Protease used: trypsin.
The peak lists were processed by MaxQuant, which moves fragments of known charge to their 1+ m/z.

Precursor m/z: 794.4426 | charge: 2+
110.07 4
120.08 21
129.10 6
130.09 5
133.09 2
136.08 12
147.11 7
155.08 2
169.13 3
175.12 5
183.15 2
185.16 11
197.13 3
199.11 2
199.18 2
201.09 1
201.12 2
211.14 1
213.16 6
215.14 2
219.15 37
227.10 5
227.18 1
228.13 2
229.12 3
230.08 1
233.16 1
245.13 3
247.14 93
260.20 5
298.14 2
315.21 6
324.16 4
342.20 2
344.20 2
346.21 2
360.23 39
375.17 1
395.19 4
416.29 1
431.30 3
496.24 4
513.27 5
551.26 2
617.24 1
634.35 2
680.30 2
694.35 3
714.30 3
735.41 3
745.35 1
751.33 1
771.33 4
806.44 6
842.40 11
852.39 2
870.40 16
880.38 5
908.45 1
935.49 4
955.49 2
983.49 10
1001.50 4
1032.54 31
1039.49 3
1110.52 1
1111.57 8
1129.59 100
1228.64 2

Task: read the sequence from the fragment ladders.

Charge 2+ and m/z 794.4426 put the neutral mass of the precursor at 1586.871 Da.

y series, read from the C-terminus, starting from water plus a proton (19.018):
y1 147.11: +128.09 = K
y2 260.20: +113.09 = L/I
y ion 416.29: +156.09 = a mass that would fit R, or G + V
y ion 634.35: +218.06 = a mass that would fit A + M(+15.99), or M + S
y ion 735.41: +101.06 = T
y ion 806.44: +71.03 = A
y ion 935.49: +129.05 = E
y ion 1032.54: +97.05 = P
y ion 1129.59: +97.05 = P
What remains between the final y ion and the whole peptide (MH+)? 458.29 = a stretch of undetermined residues

b ions read from the N-terminal end; the starting point is a proton (1.007):
b2 247.14: +246.13 = a mass that would fit F + V
b3 360.23: +113.09 = L/I

The complement of y 1129.59 lies 99.07 from b 360.23: V

Together the steps give {246.13}LVPPEAT{218.06}{156.09}LK, with each open stretch written as its mass. Leu and Ile weigh the same, so both are written L.

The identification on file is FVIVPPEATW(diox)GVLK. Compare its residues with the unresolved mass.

246.13 = FV (calculated 246.137)
218.06 = W(diox) (calculated 218.069)
156.09 = GV (calculated 156.090)
Whole peptide: calculated 1586.871 Da, measured 1586.871.

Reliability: good, 90%
Fragment annotation: y10 (1129.59), b2 (247.14), b3 (360.23), a2 (219.15), y9 (1032.54), imm F (120.08), VI-CO internal (185.16), y10-H2O (1111.57), y1 (147.11), y1-H2O (129.10), VI internal (213.16), y7 (806.44), y2 (260.20), PE internal (227.10), y1-NH3 (130.09), PPEA internal (395.19), PPEAT internal (496.24), y8 (935.49), PPE internal (324.16), VP internal (197.13), y6 (735.41), VP-CO internal (169.13), PPEATW(diox) internal (714.30), PEA internal (298.14), PE-CO internal (199.11), y5 (634.35), y4 (416.29), W(diox)GV internal (375.17), EA internal (201.09)